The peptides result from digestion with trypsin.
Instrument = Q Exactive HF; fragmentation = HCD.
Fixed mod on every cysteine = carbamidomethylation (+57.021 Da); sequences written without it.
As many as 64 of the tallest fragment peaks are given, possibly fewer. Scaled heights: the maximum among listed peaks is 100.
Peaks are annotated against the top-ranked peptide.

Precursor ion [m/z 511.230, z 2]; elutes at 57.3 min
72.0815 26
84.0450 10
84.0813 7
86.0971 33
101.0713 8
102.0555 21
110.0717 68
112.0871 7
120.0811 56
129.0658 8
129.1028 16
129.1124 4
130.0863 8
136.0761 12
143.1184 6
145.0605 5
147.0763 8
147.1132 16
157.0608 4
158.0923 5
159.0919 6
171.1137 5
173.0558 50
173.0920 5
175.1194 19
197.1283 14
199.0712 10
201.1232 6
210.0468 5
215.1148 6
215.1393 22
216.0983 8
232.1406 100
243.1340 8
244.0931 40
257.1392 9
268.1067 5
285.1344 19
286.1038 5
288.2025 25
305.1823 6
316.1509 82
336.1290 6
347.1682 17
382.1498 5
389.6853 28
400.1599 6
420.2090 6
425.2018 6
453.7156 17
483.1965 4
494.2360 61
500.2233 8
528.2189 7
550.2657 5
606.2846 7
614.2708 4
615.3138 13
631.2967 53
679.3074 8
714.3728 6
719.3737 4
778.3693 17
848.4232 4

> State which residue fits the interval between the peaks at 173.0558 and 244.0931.
The interval measures 71.0373 and matches alanine (A), residue mass 71.0371.

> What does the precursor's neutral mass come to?
The value is 1020.445 Da, the product of (m/z − 1.00728) and 2.

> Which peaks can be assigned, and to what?
175.1194 y1 +R, 232.1406 y2 +G, 347.1682 y3 +D, 494.2360 y4 +F, 631.2967 y5 +H, 316.1509 y5++, 778.3693 y6 +F, 389.6853 y6++, 425.2018 y7++ +A, 453.7156 y8++ +G, 173.0558 b2 +DG, 244.0931 b3 +A, 528.2189 b5 +FH, 158.0923 y1-NH3, 215.1148 y2-NH3, 614.2708 y5-NH3, 145.0605 a2, 216.0983 a3, 500.2233 a5, 101.0713 internal-GA-CO, 129.0658 internal-GA, 257.1392 internal-FH-CO, 285.1344 internal-FH, 400.1599 internal-HFD, 110.0717 imm H, 112.0871 imm R-NH3, 120.0811 imm F, 129.1124 imm R

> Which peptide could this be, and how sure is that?
DGAFHFDGR (confidence 99%)
Likely also present: SSEIWDSAK (2+), giving 147.1132 y1, 305.1823 y3, 420.2090 y4, 606.2846 y5, 719.3737 y6